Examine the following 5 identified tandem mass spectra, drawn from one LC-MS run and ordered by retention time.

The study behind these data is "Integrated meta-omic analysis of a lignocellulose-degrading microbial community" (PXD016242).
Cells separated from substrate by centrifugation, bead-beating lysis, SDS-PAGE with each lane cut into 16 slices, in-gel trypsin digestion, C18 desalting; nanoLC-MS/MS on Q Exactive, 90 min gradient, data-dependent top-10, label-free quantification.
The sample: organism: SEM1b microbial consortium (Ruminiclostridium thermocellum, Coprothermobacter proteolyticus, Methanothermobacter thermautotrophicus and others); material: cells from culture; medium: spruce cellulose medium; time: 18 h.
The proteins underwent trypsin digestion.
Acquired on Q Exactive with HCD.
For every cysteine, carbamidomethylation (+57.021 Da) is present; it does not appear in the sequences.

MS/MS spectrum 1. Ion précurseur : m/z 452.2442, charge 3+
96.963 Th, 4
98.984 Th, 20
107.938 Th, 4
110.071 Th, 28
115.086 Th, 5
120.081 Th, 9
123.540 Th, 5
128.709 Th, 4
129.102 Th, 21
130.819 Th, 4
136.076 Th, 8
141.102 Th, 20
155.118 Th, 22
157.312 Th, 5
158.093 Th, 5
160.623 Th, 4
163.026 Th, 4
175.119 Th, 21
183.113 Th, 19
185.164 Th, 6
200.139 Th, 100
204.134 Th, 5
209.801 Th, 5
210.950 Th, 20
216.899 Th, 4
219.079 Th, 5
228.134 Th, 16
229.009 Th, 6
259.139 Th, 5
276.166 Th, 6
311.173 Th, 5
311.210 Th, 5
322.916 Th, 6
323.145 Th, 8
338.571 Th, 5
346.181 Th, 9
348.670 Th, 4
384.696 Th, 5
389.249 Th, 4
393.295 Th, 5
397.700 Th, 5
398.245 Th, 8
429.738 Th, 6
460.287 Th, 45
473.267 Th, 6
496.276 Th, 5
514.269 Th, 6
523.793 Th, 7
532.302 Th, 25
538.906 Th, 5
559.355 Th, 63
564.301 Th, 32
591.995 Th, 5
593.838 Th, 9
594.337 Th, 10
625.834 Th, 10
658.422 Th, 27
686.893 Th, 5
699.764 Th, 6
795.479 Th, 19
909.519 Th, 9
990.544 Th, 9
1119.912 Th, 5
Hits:
1) NIM[Oxidation]ANHVVAITR [90%]
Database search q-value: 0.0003
Species: Methanothermobacter thermautotrophicus
Fragment ions:
96.963 Th, 4 <?>
98.984 Th, 20 <?>
107.938 Th, 4 <?>
110.071 Th, 28 <imm(H)>
115.086 Th, 5 <?>
120.081 Th, 9 <?>
123.540 Th, 5 <?>
128.709 Th, 4 <?>
129.102 Th, 21 <?>
130.819 Th, 4 <?>
136.076 Th, 8 <?>
141.102 Th, 20 <?>
155.118 Th, 22 <?>
157.312 Th, 5 <?>
158.093 Th, 5 <y_1-NH3>
160.623 Th, 4 <?>
163.026 Th, 4 <?>
175.119 Th, 21 <y_1>
183.113 Th, 19 <?>
185.164 Th, 6 <?>
200.139 Th, 100 <a_2>
204.134 Th, 5 <?>
209.801 Th, 5 <?>
210.950 Th, 20 <?>
216.899 Th, 4 <?>
219.079 Th, 5 <internal M[Oxidation]A>
228.134 Th, 16 <b_2>
229.009 Th, 6 <?>
259.139 Th, 5 <y_2-NH3>
276.166 Th, 6 <y_2>
311.173 Th, 5 <b_3-CH4SO>
311.210 Th, 5 <?>
322.916 Th, 6 <?>
323.145 Th, 8 <internal ANH>
338.571 Th, 5 <?>
346.181 Th, 9 <?>
348.670 Th, 4 <?>
384.696 Th, 5 <?>
389.249 Th, 4 <y_3>
393.295 Th, 5 <?>
397.700 Th, 5 <?>
398.245 Th, 8 <y_7 2+>
429.738 Th, 6 <?>
460.287 Th, 45 <y_4>
473.267 Th, 6 <?>
496.276 Th, 5 <?>
514.269 Th, 6 <?>
523.793 Th, 7 <?>
532.302 Th, 25 <y_10-CH4SO 2+>
538.906 Th, 5 <?>
559.355 Th, 63 <y_5>
564.301 Th, 32 <y_10 2+>
591.995 Th, 5 <?>
593.838 Th, 9 <?>
594.337 Th, 10 <?>
625.834 Th, 10 <?>
658.422 Th, 27 <y_6>
686.893 Th, 5 <?>
699.764 Th, 6 <?>
795.479 Th, 19 <y_7>
909.519 Th, 9 <y_8>
990.544 Th, 9 <?>
1119.912 Th, 5 <?>

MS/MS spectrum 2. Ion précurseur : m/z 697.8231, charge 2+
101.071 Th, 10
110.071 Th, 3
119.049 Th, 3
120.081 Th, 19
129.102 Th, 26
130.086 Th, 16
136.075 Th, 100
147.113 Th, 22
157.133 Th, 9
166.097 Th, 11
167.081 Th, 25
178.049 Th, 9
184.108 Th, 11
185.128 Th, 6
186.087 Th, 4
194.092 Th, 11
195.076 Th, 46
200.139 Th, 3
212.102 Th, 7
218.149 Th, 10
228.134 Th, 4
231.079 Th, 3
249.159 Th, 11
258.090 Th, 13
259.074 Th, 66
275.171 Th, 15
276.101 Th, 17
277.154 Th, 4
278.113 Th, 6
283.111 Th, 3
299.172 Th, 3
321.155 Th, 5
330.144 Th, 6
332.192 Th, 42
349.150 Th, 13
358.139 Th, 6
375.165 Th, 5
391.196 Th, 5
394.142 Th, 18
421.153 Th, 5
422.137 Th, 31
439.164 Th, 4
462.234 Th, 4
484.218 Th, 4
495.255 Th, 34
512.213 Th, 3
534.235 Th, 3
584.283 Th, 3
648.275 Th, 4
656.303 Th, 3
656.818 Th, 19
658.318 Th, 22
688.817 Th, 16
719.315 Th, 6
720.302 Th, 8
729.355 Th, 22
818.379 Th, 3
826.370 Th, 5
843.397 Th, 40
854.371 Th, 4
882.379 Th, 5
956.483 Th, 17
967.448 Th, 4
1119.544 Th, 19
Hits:
1) QM[Oxidation]YLNAYYGGAK [99%]
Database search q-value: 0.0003
Species: Acetivibrio thermocellus
Fragment ions:
101.071 Th, 10 <a_1>
110.071 Th, 3 <?>
119.049 Th, 3 <?>
120.081 Th, 19 <?>
129.102 Th, 26 <y_1-H2O>
130.086 Th, 16 <y_1-NH3>
136.075 Th, 100 <imm(Y)>
147.113 Th, 22 <y_1>
157.133 Th, 9 <?>
166.097 Th, 11 <?>
167.081 Th, 25 <?>
178.049 Th, 9 <?>
184.108 Th, 11 <?>
185.128 Th, 6 <?>
186.087 Th, 4 <internal NA>
194.092 Th, 11 <?>
195.076 Th, 46 <?>
200.139 Th, 3 <y_2-H2O>
212.102 Th, 7 <b_2-CH4SO>
218.149 Th, 10 <y_2>
228.134 Th, 4 <internal LN>
231.079 Th, 3 <?>
249.159 Th, 11 <internal YL-CO>
258.090 Th, 13 <b_2-H2O>
259.074 Th, 66 <b_2-NH3>
275.171 Th, 15 <y_3>
276.101 Th, 17 <b_2>
277.154 Th, 4 <internal YL>
278.113 Th, 6 <internal YGG>
283.111 Th, 3 <?>
299.172 Th, 3 <internal LNA>
321.155 Th, 5 <?>
330.144 Th, 6 <?>
332.192 Th, 42 <y_4>
349.150 Th, 13 <internal NAY>
358.139 Th, 6 <?>
375.165 Th, 5 <b_3-CH4SO>
391.196 Th, 5 <internal YLN>
394.142 Th, 18 <?>
421.153 Th, 5 <b_3-H2O>
422.137 Th, 31 <b_3-NH3>
439.164 Th, 4 <b_3>
462.234 Th, 4 <internal YLNA>
484.218 Th, 4 <?>
495.255 Th, 34 <y_5>
512.213 Th, 3 <internal NAYY>
534.235 Th, 3 <b_4-H2O>
584.283 Th, 3 <?>
648.275 Th, 4 <b_5-H2O>
656.303 Th, 3 <?>
656.818 Th, 19 <?>
658.318 Th, 22 <y_6>
688.817 Th, 16 <prec-H2O 2+>
719.315 Th, 6 <b_6-H2O>
720.302 Th, 8 <b_6-NH3>
729.355 Th, 22 <y_7>
818.379 Th, 3 <?>
826.370 Th, 5 <y_8-NH3>
843.397 Th, 40 <y_8>
854.371 Th, 4 <?>
882.379 Th, 5 <b_7-H2O>
956.483 Th, 17 <y_9>
967.448 Th, 4 <?>
1119.544 Th, 19 <y_10>

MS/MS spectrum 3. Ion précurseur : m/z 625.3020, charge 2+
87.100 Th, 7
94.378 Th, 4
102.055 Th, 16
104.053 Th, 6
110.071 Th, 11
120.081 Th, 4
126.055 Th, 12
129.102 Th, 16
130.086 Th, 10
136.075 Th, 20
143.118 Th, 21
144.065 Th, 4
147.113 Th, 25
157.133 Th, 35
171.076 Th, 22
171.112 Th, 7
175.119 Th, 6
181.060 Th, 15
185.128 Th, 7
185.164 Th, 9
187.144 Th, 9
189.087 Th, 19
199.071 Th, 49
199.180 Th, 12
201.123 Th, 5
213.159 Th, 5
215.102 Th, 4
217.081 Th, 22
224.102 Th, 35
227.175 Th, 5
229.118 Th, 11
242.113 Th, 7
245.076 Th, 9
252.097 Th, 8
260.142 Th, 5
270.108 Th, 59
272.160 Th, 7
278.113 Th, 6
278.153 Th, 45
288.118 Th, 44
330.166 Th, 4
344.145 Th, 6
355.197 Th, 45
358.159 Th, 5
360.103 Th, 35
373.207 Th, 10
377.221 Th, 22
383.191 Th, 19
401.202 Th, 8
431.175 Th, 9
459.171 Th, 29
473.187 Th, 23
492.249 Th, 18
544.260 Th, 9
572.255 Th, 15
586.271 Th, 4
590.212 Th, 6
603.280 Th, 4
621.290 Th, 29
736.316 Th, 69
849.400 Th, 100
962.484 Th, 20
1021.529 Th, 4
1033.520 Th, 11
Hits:
1) ESAIIDEDVMK [99%]
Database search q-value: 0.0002
Species: Acetivibrio thermocellus
Fragment ions:
87.100 Th, 7 <?>
94.378 Th, 4 <?>
102.055 Th, 16 <a_1>
104.053 Th, 6 <imm(M)>
110.071 Th, 11 <?>
120.081 Th, 4 <?>
126.055 Th, 12 <?>
129.102 Th, 16 <y_1-H2O>
130.086 Th, 10 <y_1-NH3>
136.075 Th, 20 <?>
143.118 Th, 21 <?>
144.065 Th, 4 <?>
147.113 Th, 25 <y_1>
157.133 Th, 35 <internal AI-CO>
171.076 Th, 22 <?>
171.112 Th, 7 <?>
175.119 Th, 6 <?>
181.060 Th, 15 <?>
185.128 Th, 7 <internal AI>
185.164 Th, 9 <?>
187.144 Th, 9 <?>
189.087 Th, 19 <a_2>
199.071 Th, 49 <b_2-H2O>
199.180 Th, 12 <internal II-CO>
201.123 Th, 5 <internal ID-CO>
213.159 Th, 5 <?>
215.102 Th, 4 <internal DV>
217.081 Th, 22 <b_2>
224.102 Th, 35 <?>
227.175 Th, 5 <internal II>
229.118 Th, 11 <internal ID>
242.113 Th, 7 <?>
245.076 Th, 9 <internal DE>
252.097 Th, 8 <?>
260.142 Th, 5 <y_2-H2O>
270.108 Th, 59 <b_3-H2O>
272.160 Th, 7 <internal SAI>
278.113 Th, 6 <?>
278.153 Th, 45 <y_2>
288.118 Th, 44 <b_3>
330.166 Th, 4 <?>
344.145 Th, 6 <internal EDV>
355.197 Th, 45 <?>
358.159 Th, 5 <internal IDE>
360.103 Th, 35 <internal DED>
373.207 Th, 10 <a_4>
377.221 Th, 22 <y_3>
383.191 Th, 19 <b_4-H2O>
401.202 Th, 8 <b_4>
431.175 Th, 9 <?>
459.171 Th, 29 <internal DEDV>
473.187 Th, 23 <internal IDED>
492.249 Th, 18 <y_4>
544.260 Th, 9 <?>
572.255 Th, 15 <?>
586.271 Th, 4 <?>
590.212 Th, 6 <?>
603.280 Th, 4 <y_5-H2O>
621.290 Th, 29 <y_5>
736.316 Th, 69 <y_6>
849.400 Th, 100 <y_7>
962.484 Th, 20 <y_8>
1021.529 Th, 4 <?>
1033.520 Th, 11 <y_9>

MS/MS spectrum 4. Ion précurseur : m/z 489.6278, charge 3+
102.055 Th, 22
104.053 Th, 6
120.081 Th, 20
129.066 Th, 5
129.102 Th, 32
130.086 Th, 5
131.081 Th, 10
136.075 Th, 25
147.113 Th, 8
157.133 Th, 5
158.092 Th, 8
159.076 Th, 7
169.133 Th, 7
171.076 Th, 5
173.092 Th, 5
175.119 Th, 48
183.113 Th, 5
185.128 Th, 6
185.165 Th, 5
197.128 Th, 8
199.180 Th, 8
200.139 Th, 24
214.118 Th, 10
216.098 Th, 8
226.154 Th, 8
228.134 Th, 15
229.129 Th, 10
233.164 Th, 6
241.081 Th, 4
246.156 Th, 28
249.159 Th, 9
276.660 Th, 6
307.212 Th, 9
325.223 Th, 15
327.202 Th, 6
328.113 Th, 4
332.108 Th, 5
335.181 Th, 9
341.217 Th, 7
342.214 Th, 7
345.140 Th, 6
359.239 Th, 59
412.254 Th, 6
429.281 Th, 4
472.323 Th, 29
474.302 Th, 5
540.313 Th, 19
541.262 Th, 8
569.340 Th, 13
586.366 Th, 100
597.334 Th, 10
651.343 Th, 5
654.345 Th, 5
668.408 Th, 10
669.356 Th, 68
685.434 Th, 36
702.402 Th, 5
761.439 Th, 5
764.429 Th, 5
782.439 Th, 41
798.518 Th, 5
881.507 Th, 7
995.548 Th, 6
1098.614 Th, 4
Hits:
1) KPVSQELVNILAR [99%]
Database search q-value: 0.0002
Species: Acetivibrio thermocellus
Fragment ions:
102.055 Th, 22 <imm(E)>
104.053 Th, 6 <?>
120.081 Th, 20 <?>
129.066 Th, 5 <?>
129.102 Th, 32 <?>
130.086 Th, 5 <?>
131.081 Th, 10 <?>
136.075 Th, 25 <?>
147.113 Th, 8 <?>
157.133 Th, 5 <internal LA-CO>
158.092 Th, 8 <y_1-NH3>
159.076 Th, 7 <?>
169.133 Th, 7 <internal PV-CO>
171.076 Th, 5 <?>
173.092 Th, 5 <?>
175.119 Th, 48 <y_1>
183.113 Th, 5 <?>
185.128 Th, 6 <internal LA>
185.165 Th, 5 <?>
197.128 Th, 8 <internal PV>
199.180 Th, 8 <?>
200.139 Th, 24 <internal NI-CO>
214.118 Th, 10 <internal VN>
216.098 Th, 8 <internal SQ>
226.154 Th, 8 <b_2>
228.134 Th, 15 <internal NI>
229.129 Th, 10 <y_2-NH3>
233.164 Th, 6 <?>
241.081 Th, 4 <?>
246.156 Th, 28 <y_2>
249.159 Th, 9 <?>
276.660 Th, 6 <?>
307.212 Th, 9 <b_3-H2O>
325.223 Th, 15 <b_3>
327.202 Th, 6 <internal LVN>
328.113 Th, 4 <?>
332.108 Th, 5 <?>
335.181 Th, 9 <b_6 2+>
341.217 Th, 7 <internal NIL>
342.214 Th, 7 <y_3-NH3>
345.140 Th, 6 <internal SQE>
359.239 Th, 59 <y_3>
412.254 Th, 6 <b_4>
429.281 Th, 4 <?>
472.323 Th, 29 <y_4>
474.302 Th, 5 <?>
540.313 Th, 19 <b_5>
541.262 Th, 8 <internal PVSQE>
569.340 Th, 13 <y_5-NH3>
586.366 Th, 100 <y_5>
597.334 Th, 10 <?>
651.343 Th, 5 <b_6-H2O>
654.345 Th, 5 <internal PVSQEL>
668.408 Th, 10 <y_6-NH3>
669.356 Th, 68 <b_6>
685.434 Th, 36 <y_6>
702.402 Th, 5 <?>
761.439 Th, 5 <?>
764.429 Th, 5 <b_7-H2O>
782.439 Th, 41 <b_7>
798.518 Th, 5 <y_7>
881.507 Th, 7 <b_8>
995.548 Th, 6 <b_9>
1098.614 Th, 4 <?>

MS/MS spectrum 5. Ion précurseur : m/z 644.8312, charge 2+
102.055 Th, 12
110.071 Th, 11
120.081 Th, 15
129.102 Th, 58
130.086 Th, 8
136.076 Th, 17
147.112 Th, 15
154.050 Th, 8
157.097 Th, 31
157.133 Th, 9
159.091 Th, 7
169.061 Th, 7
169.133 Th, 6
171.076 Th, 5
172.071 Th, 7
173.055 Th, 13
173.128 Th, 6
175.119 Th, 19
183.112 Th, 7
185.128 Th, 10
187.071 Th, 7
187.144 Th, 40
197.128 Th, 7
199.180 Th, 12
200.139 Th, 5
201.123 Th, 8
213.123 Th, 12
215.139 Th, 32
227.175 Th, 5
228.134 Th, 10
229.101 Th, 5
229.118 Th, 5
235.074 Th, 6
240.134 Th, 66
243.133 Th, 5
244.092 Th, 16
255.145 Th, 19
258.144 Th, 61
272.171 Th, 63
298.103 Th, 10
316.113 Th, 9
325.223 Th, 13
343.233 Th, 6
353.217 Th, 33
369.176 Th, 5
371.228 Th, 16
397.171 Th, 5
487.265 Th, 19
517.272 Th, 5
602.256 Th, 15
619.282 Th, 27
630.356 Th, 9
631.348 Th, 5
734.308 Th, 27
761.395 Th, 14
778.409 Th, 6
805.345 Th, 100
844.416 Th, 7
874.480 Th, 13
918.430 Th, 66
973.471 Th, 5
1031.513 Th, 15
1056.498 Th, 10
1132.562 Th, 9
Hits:
1) EGEVLMLENVR [90%]
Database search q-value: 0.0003
Species: Acetivibrio thermocellus
Fragment ions:
102.055 Th, 12 <a_1>
110.071 Th, 11 <?>
120.081 Th, 15 <?>
129.102 Th, 58 <?>
130.086 Th, 8 <?>
136.076 Th, 17 <?>
147.112 Th, 15 <?>
154.050 Th, 8 <?>
157.097 Th, 31 <?>
157.133 Th, 9 <?>
159.091 Th, 7 <?>
169.061 Th, 7 <b_2-H2O>
169.133 Th, 6 <?>
171.076 Th, 5 <?>
172.071 Th, 7 <?>
173.055 Th, 13 <?>
173.128 Th, 6 <?>
175.119 Th, 19 <y_1>
183.112 Th, 7 <?>
185.128 Th, 10 <?>
187.071 Th, 7 <b_2>
187.144 Th, 40 <?>
197.128 Th, 7 <?>
199.180 Th, 12 <?>
200.139 Th, 5 <?>
201.123 Th, 8 <?>
213.123 Th, 12 <?>
215.139 Th, 32 <?>
227.175 Th, 5 <?>
228.134 Th, 10 <?>
229.101 Th, 5 <?>
229.118 Th, 5 <?>
235.074 Th, 6 <?>
240.134 Th, 66 <?>
243.133 Th, 5 <?>
244.092 Th, 16 <?>
255.145 Th, 19 <?>
258.144 Th, 61 <?>
272.171 Th, 63 <?>
298.103 Th, 10 <b_3-H2O>
316.113 Th, 9 <b_3>
325.223 Th, 13 <?>
343.233 Th, 6 <?>
353.217 Th, 33 <?>
369.176 Th, 5 <?>
371.228 Th, 16 <?>
397.171 Th, 5 <b_4-H2O>
487.265 Th, 19 <?>
517.272 Th, 5 <y_4>
602.256 Th, 15 <?>
619.282 Th, 27 <?>
630.356 Th, 9 <y_5>
631.348 Th, 5 <?>
734.308 Th, 27 <?>
761.395 Th, 14 <y_6>
778.409 Th, 6 <?>
805.345 Th, 100 <?>
844.416 Th, 7 <?>
874.480 Th, 13 <y_7>
918.430 Th, 66 <?>
973.471 Th, 5 <?>
1031.513 Th, 15 <?>
1056.498 Th, 10 <?>
1132.562 Th, 9 <?>